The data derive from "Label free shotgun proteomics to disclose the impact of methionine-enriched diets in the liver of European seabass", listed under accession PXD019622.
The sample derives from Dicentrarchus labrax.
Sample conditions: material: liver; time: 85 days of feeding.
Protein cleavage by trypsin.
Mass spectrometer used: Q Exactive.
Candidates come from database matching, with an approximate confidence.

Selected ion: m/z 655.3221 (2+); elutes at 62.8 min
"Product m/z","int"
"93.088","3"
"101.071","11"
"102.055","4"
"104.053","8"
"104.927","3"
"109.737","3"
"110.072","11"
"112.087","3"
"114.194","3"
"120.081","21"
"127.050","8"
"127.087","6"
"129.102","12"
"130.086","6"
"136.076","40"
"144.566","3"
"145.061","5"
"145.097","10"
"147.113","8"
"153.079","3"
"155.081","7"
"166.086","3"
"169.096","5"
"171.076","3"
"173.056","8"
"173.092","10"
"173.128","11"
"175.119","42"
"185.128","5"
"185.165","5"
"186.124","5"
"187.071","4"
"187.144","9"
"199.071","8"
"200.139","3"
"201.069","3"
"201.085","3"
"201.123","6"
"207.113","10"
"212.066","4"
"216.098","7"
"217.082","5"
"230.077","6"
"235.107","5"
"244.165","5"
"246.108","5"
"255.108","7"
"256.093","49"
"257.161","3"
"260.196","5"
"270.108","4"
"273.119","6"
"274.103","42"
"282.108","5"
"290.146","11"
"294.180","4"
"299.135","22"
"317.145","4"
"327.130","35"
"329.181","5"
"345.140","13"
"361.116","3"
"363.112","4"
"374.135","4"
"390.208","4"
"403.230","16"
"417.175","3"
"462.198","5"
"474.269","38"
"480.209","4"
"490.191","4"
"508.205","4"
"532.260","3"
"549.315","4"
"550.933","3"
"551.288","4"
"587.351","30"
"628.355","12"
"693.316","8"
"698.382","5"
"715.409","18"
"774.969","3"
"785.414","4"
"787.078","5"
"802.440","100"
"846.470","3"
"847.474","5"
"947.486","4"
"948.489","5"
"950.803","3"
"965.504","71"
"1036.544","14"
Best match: GDTAYSQLALDR, 99%
Formula: C55H88N16O21
Theoretical neutral mass: 1308.6310 Da
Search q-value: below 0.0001
Protein: Trimethyllysine dioxygenase, mitochondrial (tmlhe, A0A8P4FWU6)
Position in protein: 217-228
Species: Dicentrarchus labrax
Observed mass: 1308.630 Da
What each peak is: 175.119 (y1), 290.146 (y2), 403.230 (y3), 474.269 (y4), 587.351 (y5), 715.409 (y6), 802.440 (y7), 965.504 (y8), 1036.544 (y9), 173.056 (b2), 274.103 (b3), 345.140 (b4), 508.205 (b5), 273.119 (y2-NH3), 698.382 (y6-NH3), 785.414 (y7-NH3), 947.486 (y8-H2O), 256.093 (b3-H2O), 327.130 (b4-H2O), 490.191 (b5-H2O), 145.061 (a2), 246.108 (a3), 317.145 (a4), 480.209 (a5), 145.097 (internal TA-CO), 155.081 (internal TA-H2O), 173.092 (internal TA), 185.128 (internal LA), 199.071 (internal DT-H2O), 207.113 (internal AY-CO), 216.098 (internal SQ), 217.082 (internal DT), 235.107 (internal AY), 329.181 (internal SQL), 101.071 (imm(Q)), 112.087 (imm(R-NH3)), 136.076 (imm(Y))